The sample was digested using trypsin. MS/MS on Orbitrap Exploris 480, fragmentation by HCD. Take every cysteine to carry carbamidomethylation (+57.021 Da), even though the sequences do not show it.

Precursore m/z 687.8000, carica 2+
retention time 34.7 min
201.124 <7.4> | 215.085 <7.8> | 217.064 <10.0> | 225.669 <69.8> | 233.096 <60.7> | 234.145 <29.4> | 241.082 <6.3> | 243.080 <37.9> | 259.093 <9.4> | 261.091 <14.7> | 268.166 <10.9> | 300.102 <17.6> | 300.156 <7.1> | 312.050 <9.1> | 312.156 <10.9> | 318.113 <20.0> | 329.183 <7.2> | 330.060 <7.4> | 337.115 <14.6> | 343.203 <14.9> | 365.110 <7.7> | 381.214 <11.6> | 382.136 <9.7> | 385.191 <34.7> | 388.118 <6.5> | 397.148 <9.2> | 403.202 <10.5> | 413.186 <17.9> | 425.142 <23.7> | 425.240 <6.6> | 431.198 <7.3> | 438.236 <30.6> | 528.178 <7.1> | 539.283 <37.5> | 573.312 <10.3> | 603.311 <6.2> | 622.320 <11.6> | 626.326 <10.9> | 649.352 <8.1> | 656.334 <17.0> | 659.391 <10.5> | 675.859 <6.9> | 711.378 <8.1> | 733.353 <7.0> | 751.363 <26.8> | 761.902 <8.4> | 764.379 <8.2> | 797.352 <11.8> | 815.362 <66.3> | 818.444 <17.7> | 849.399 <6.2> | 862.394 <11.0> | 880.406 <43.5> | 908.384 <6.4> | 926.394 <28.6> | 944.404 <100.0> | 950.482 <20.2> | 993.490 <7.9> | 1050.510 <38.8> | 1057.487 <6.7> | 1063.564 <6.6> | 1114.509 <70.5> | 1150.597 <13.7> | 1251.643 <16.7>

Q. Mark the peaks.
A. 234.145 y2 +SK, 381.214 y3 +F, 438.236 y4 +G, 539.283 y5 +T, 815.362 y7 +EM[Oxidation], 944.404 y8 +Q[Deamidated], 1057.487 y9 +L, 1114.509 y10 +G, 261.091 b2 +EM, 318.113 b3 +G, 431.198 b4 +L, 622.320 y6-CH4SO, 751.363 y7-CH4SO, 797.352 y7-H2O, 880.406 y8-CH4SO, 926.394 y8-H2O, 993.490 y9-CH4SO, 1050.510 y10-CH4SO, 243.080 b2-H2O, 300.102 b3-H2O, 413.186 b4-H2O, 233.096 a2, 403.202 a4, 241.082 Q[Deamidated]E-H2O internal, 259.093 Q[Deamidated]E internal, 300.156 GLQ[Deamidated] internal

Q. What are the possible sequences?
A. EMGLQ[Deamidated]EM[Oxidation]TGFSK
Confidence in the match: almost certain, 99%

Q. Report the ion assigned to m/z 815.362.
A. m/z: 815.362 | Ion: y7 | Description: the last 7 residues (EMTGFSK), charge 1+

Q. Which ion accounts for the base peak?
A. m/z 944.404 is labelled y8, which refers to the last 8 residues (QEMTGFSK), charge 1+.